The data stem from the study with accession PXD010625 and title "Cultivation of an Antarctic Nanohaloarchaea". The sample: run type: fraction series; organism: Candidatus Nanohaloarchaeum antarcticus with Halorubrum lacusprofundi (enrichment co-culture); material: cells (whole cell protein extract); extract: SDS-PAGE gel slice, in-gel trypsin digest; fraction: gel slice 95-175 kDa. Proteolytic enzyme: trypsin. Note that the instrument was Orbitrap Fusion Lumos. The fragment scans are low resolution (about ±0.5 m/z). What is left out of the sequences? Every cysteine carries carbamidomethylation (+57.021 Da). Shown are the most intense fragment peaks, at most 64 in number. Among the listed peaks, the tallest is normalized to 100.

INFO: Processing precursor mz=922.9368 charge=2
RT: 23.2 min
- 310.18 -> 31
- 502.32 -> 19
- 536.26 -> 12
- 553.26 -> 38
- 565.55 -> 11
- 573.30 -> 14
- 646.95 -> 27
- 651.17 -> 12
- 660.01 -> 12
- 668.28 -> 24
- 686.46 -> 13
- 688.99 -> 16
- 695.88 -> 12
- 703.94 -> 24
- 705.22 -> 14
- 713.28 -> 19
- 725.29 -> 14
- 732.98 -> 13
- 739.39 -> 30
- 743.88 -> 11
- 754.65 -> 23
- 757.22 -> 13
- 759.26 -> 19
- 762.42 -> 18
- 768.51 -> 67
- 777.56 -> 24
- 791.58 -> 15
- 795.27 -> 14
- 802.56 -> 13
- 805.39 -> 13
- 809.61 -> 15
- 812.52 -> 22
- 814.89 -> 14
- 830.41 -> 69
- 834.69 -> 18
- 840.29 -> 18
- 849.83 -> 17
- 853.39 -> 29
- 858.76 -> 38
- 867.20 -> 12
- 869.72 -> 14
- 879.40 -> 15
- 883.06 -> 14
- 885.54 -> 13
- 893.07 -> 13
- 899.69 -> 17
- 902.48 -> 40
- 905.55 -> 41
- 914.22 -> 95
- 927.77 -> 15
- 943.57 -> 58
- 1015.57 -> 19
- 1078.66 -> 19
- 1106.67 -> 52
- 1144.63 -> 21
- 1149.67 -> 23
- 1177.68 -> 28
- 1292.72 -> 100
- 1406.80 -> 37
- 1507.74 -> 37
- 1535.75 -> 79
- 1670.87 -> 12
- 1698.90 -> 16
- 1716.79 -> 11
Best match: SREEAKEIYADNEYK - very high
Mods: none | Molecular formula: C79H121N21O30 | Explained intensity: 60% | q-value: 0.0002 | Precursor neutral mass: 1843.859 Da | Residues whose order the peaks leave open: S1-E4
Ion assignments:
310.18 y2
553.26 y4
668.28 y5
739.39 y6
902.48 y7
1015.57 y8
1144.63 y9
502.32 b4
573.30 b5
830.41 b7
943.57 b8
1106.67 b9
1177.68 b10
1292.72 b11
646.95 b11++
1406.80 b12
703.94 b12++
1535.75 b13
768.51 b13++
1698.90 b14
536.26 y4-NH3
812.52 b7-H2O
1078.66 a9
1149.67 a10
1670.87 a14
914.22 p-H2O++